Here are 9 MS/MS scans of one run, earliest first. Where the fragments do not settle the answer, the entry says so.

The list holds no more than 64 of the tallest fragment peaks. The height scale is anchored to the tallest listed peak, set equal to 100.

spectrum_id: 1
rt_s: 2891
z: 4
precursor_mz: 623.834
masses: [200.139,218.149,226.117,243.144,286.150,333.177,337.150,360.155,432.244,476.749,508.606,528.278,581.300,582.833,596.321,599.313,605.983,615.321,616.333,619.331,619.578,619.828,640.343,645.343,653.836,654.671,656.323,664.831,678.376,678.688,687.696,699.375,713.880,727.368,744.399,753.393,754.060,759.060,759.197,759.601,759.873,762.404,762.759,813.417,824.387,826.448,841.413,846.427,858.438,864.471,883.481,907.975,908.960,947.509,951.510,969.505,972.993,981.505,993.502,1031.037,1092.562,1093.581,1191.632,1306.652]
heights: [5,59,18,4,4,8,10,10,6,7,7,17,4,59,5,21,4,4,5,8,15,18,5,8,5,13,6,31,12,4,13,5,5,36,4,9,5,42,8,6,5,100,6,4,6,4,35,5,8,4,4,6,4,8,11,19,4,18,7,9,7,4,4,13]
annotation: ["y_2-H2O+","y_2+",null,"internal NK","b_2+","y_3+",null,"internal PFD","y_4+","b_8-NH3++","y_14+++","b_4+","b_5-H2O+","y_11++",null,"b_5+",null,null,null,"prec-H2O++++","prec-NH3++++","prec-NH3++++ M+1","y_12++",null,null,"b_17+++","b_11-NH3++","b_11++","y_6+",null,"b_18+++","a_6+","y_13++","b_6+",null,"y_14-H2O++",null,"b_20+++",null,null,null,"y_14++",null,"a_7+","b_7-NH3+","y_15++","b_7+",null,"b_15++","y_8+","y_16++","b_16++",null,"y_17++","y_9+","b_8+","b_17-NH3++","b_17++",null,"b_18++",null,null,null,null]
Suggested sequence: ERIEAQNKPFDAK(+14.02)SSVFVVDAK 85%
Mods: methylation on K13
Bond coverage: 17 of 21

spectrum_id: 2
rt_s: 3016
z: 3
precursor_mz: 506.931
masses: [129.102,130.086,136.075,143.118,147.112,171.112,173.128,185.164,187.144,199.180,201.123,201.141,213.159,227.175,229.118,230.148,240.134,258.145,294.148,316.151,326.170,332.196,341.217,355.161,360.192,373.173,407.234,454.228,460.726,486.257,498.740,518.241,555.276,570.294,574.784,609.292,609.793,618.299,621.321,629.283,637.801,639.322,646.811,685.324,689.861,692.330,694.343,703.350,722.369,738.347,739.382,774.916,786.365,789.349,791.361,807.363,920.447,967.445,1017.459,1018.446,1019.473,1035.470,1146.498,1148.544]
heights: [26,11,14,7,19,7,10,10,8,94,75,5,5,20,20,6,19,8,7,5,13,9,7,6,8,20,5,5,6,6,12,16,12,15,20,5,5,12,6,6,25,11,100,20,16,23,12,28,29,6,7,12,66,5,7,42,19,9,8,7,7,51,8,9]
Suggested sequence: none found

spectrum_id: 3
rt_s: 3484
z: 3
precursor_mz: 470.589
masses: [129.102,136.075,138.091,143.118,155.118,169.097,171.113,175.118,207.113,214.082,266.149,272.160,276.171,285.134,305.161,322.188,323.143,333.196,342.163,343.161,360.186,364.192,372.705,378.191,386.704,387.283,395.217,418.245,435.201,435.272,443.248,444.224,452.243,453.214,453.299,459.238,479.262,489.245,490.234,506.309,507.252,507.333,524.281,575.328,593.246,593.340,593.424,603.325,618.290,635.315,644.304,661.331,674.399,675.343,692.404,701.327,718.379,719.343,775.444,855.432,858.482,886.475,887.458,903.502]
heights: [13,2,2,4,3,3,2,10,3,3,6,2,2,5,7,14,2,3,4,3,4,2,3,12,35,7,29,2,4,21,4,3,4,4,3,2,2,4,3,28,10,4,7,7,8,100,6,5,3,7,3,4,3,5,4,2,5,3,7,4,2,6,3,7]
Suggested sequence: no reliable match

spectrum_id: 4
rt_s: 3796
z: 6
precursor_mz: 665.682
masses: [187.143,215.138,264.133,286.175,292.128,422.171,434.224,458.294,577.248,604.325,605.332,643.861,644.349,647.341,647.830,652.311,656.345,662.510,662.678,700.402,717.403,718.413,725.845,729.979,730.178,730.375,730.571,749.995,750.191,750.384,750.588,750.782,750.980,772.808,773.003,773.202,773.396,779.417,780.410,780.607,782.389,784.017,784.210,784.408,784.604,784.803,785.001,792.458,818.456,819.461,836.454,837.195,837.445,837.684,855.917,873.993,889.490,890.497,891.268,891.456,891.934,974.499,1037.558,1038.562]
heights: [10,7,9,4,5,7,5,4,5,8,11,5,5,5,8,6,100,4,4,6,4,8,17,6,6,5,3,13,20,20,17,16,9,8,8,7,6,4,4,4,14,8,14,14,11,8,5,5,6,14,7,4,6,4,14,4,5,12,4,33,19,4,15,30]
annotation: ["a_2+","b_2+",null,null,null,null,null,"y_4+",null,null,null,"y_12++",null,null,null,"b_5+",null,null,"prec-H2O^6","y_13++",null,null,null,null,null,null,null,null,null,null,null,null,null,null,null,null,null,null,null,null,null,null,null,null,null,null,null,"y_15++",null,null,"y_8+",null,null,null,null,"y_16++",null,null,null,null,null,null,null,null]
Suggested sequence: LTNWHAGHIEVGHGM(+15.99)IC(+57.02)K(+114.04)AYAILLVTHGPSHPITK 55%

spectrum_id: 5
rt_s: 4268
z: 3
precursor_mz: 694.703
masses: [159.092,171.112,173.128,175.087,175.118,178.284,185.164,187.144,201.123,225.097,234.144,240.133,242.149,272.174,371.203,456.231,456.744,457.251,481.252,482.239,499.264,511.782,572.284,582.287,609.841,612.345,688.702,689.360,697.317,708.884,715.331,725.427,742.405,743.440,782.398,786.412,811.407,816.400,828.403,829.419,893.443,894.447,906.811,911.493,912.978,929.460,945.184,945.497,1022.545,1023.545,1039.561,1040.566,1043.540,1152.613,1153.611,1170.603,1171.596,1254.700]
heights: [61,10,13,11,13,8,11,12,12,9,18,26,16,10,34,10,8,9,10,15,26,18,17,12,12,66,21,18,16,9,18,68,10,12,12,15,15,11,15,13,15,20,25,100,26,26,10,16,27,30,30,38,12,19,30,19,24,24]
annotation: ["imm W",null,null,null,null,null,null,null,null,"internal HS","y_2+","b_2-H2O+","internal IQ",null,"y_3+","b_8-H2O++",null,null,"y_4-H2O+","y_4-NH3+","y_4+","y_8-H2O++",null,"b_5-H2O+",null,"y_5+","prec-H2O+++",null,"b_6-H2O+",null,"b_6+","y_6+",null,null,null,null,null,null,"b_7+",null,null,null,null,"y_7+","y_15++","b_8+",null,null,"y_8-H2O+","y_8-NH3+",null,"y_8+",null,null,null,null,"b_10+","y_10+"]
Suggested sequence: EKDNIDITLQ(+0.98)WLIQHSK 65% / EKDNIDITLQWLIQHSK as its M+1 isotope 30%
The 1 Da shift has two readings: isotope or deamidation.

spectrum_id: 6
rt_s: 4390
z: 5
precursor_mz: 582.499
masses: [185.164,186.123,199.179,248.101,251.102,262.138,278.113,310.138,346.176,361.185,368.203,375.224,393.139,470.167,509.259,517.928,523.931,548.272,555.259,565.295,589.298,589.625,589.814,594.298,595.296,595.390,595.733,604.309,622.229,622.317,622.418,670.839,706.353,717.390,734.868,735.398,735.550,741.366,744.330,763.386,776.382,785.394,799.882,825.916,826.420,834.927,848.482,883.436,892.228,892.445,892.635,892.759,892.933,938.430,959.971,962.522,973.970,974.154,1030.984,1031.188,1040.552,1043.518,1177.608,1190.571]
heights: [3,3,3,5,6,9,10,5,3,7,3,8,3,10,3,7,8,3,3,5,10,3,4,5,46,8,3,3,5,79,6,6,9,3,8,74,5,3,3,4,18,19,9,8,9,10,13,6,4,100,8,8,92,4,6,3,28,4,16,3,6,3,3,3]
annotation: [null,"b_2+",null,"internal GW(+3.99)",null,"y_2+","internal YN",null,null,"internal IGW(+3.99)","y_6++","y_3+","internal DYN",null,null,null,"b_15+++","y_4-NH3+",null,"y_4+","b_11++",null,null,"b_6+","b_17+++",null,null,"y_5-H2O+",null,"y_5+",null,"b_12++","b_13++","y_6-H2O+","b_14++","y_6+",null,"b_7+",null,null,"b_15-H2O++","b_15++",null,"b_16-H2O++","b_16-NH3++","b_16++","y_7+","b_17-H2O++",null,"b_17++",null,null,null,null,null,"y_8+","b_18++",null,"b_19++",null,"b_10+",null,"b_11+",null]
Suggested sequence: GKAEAHFSLVHYAGTVDYNIIGW(+3.99)LDK 90%
Mods: oxidation to kynurenine on W23
Bond coverage: 18 of 25
Protein match: Myosin-4 (Myh4, Q5SX39)

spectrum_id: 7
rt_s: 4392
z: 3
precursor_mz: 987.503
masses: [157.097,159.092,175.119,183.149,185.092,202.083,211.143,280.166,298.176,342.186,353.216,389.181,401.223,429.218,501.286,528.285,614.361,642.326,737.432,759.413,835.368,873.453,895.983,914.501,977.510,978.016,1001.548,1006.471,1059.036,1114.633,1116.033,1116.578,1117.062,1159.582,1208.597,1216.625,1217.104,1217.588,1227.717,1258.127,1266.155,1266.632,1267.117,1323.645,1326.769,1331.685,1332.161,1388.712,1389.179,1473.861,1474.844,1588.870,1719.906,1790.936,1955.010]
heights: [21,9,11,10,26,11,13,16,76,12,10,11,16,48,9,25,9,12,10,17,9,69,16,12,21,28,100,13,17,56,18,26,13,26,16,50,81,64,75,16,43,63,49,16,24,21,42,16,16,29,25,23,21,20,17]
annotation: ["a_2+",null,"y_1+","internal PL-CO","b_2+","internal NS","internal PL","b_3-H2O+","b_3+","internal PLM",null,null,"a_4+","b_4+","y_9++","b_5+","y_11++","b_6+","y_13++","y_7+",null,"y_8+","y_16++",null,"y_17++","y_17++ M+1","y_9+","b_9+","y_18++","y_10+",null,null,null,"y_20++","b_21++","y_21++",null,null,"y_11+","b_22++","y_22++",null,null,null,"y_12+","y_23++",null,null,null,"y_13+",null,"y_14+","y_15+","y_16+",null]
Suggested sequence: SPLMVNSNYYAMDFVLIKNTNVQAAR as its M+1 isotope 95%
Mods: none
Bond coverage: 20 of 25
Protein match: Carnitine O-palmitoyltransferase 1, muscle isoform (Cpt1b, Q924X2)

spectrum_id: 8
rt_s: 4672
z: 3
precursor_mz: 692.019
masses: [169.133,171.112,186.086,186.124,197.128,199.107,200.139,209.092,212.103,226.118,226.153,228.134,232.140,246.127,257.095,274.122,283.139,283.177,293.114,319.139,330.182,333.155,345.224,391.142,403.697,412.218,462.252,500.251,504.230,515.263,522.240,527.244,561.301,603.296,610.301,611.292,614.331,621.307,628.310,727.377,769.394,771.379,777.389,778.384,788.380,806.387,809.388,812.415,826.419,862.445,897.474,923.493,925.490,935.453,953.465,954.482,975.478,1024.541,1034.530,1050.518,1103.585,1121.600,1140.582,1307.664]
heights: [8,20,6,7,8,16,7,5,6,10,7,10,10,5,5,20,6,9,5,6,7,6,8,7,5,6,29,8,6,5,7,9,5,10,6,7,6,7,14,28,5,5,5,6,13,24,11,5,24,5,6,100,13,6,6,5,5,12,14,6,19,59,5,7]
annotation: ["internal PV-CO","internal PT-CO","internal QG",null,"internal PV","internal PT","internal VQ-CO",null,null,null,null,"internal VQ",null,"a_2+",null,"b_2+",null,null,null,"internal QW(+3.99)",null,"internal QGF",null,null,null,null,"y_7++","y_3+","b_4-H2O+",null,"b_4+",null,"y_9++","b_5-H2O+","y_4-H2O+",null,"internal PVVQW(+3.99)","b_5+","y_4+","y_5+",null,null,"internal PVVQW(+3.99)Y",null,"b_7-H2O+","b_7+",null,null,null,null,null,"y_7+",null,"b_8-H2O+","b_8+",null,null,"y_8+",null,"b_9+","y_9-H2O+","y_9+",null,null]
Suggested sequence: LC(+57.02)FTVQGFPTPVVQW(+3.99)YK 90%
Mods: carbamidomethylation on C2 and oxidation to kynurenine on W15
Bond coverage: 10 of 16
Protein match: Myomesin 2 (Myom2, Q14BI5)

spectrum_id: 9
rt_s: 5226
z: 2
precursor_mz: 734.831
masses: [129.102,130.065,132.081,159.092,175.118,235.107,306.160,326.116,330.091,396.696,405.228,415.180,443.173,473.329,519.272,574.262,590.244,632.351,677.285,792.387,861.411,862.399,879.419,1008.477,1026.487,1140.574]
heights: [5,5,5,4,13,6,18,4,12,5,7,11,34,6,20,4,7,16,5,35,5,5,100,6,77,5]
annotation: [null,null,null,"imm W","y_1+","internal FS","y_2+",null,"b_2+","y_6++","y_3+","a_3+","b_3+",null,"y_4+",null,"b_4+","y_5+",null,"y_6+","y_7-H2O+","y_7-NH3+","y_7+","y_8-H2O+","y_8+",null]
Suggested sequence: C(+39.99)WIFSC(+57.02)LNVMR 75%

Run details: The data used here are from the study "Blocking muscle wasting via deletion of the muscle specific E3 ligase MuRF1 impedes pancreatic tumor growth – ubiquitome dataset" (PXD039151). The sample was taken from Mus musculus. Conditions of this sample: material: tibialis anterior muscle (pooled); extract: diGly (K-ε-GG) ubiquitin remnant peptide enrichment. enzyme=trypsin. Instrument used: Orbitrap Fusion Lumos. Fragmentation used: HCD.